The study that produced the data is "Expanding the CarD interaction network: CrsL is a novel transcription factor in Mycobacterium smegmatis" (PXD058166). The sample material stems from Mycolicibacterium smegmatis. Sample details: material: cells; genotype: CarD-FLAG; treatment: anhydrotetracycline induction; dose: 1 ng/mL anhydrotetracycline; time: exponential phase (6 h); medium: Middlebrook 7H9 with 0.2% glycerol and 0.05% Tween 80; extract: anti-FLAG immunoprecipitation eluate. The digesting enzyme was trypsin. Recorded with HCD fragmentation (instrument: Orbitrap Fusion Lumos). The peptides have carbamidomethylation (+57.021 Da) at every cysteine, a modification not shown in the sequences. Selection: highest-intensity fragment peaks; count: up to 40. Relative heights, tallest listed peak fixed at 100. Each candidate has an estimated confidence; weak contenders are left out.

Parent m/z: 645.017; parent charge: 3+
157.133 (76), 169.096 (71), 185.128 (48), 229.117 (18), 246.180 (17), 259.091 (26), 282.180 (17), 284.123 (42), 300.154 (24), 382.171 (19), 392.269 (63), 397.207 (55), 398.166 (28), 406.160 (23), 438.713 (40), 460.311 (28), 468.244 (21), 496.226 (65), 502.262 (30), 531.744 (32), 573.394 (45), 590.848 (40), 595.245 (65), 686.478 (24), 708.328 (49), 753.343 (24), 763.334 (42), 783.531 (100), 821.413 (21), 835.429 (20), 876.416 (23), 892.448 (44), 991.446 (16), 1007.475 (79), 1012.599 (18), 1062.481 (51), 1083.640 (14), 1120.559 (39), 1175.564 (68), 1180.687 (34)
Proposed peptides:
1. ALEEFYPADNPIITIVK: very high, 99%
Modifications: none; Explained intensity: 40%; Bond coverage: 9 of 16; From protein: DNA-directed RNA polymerase subunit beta' (rpoC, A0QS66); Neutral mass: 1932.029 Da; Residues the ladder does not order: A1-L2, E3-Y6, D9-N10, T14-I15, V16-K17
Ion assignments:
783.531	y7
157.133	a2
392.269	y7^2
185.128	b2
573.394	y5
284.123	internal-PAD
590.848	y11^2
1180.687	y11
460.311	y4
398.166	internal-PADN
686.478	y6
753.343	b6
406.160	internal-EEF
1012.599	y9
246.180	y2
1083.640	y10